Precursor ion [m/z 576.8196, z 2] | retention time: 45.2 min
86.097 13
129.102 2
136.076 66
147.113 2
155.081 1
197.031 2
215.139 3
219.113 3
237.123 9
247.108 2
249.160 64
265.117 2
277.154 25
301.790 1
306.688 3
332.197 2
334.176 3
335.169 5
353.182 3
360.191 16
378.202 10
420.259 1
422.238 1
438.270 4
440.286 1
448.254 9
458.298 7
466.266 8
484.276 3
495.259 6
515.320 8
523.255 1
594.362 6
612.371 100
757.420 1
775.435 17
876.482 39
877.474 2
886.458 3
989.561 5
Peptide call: YLTYPGPTLK
ID confidence: 99%
Next best: none close
Modified residues: none; Chemical formula: C56H85N11O15; Precursor mass error: +1.7 ppm; Bonds covered: 7 of 9; From protein: Mediator of RNA polymerase II transcription subunit 31 (SMACR_01270, A0A8S8ZXH4); Position in protein: 82-91; Taxon: Sordaria macrospora; Precursor neutral mass: 1151.625 Da; Stretches of unproven order: P7-L9
Peak labels: 86.10 (imm. L/I), 129.10 (y(1)-H2O), 136.08 (imm. Y), 147.11 (y(1)), 155.08 (internal PG), 215.14 (internal LT), 237.12 (internal TY-CO), 247.11 (internal TY-H2O), 249.16 (a(2)), 265.12 (internal TY), 277.15 (b(2)), 306.69 (y(6)++), 353.18 (internal PGPT), 360.19 (b(3)-H2O), 378.20 (b(3)), 440.29 (y(4)-H2O), 458.30 (y(4)), 466.27 (internal PGPTL), 515.32 (y(5)), 523.26 (b(4)-H2O), 594.36 (y(6)-H2O), 612.37 (y(6)), 757.42 (y(7)-H2O), 775.44 (y(7)), 876.48 (y(8)), 989.56 (y(9))

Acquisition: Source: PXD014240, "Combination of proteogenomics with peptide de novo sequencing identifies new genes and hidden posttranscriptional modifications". Taxon: Sordaria macrospora. The sample: strain: R19027 (wild type); genotype: wild type; genome: PRJNA391581; material: mycelium; time: 7 days; medium: BMM liquid medium; method: trypsin digestion, pH 8. Digested with trypsin.